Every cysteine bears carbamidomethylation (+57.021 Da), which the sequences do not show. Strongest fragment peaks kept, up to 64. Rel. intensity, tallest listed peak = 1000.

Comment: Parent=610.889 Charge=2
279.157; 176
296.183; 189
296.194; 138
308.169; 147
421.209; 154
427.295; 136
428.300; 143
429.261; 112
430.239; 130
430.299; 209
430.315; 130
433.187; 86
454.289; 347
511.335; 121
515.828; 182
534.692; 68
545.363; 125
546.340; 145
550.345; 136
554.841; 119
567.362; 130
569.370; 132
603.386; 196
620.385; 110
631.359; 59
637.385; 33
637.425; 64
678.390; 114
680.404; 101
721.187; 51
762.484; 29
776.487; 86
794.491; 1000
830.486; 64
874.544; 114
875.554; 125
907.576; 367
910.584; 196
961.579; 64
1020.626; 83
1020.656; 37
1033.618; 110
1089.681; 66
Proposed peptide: ISLINIHGLLK
Est. probability: 0.99
Mods: none
Intensity explained: 43%
Bonds covered: 6 of 10
Protein: sucrose-phosphate synthase (Fjoh_3967, A5FCT9)
Residues: 10-20
Taxon: Flavobacterium johnsoniae
Observed mass: 1219.763 Da
Explained peaks: 296.194 -> b3-H2O, 427.295 -> b4, 430.299 -> y4, 454.289 -> y8++, 550.345 -> y5-NH3, 567.362 -> y5, 637.385 -> b6-NH3, 794.491 -> y7, 830.486 -> b8-H2O, 907.576 -> y8, 961.579 -> b9, 1020.656 -> y9, 1089.681 -> y10-H2O

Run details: Sampled organism(s): Flavobacterium johnsoniae. Experimental condition: medium: CYE medium. Digestion was done with trypsin. The measurements were made on timsTOF Pro.